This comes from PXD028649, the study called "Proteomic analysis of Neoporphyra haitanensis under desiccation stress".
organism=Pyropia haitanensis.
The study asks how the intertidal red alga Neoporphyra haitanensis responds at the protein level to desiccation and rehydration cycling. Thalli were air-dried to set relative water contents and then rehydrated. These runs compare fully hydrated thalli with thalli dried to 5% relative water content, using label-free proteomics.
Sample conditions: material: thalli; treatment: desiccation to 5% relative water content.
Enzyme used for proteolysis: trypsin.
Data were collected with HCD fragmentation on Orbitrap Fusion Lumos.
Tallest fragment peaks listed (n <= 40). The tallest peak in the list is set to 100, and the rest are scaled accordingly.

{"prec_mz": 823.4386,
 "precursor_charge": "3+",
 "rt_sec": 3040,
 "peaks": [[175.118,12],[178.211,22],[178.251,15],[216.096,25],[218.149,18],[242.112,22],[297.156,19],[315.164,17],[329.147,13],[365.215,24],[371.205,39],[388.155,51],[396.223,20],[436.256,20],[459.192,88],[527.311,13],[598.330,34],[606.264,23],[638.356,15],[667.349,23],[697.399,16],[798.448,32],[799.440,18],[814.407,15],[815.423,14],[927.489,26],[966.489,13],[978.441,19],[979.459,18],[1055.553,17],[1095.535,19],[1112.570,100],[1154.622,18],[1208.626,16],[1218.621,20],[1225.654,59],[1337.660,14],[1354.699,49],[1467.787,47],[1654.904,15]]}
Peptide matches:
1. GTTSQIGGLSVLELGQETVNIHSK | very likely, 90%
Mods: none | Elemental formula: C105H178N30O38 | Theoretical neutral mass: 2467.2918 Da | Cleavages seen: 11 of 23 | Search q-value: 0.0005 | Order not fixed by the main ion series: G1-L9, S10-V11, N20-I21, H22-K24
Assigned peaks:
y3+ 371.21
y5+ 598.33
y6+ 697.40
y7+ 798.45
y8+ 927.49
y9+ 1055.55
y10+ 1112.57
y11+ 1225.65
y12+ 1354.70
y13+ 1467.79
b9+ 815.42
y10-NH3+ 1095.54
y11-NH3+ 1208.63
y12-NH3+ 1337.66
b3-H2O+ 242.11
b4-H2O+ 329.15
SQ internal 216.10
TVN-H2O internal 297.16
TVN internal 315.16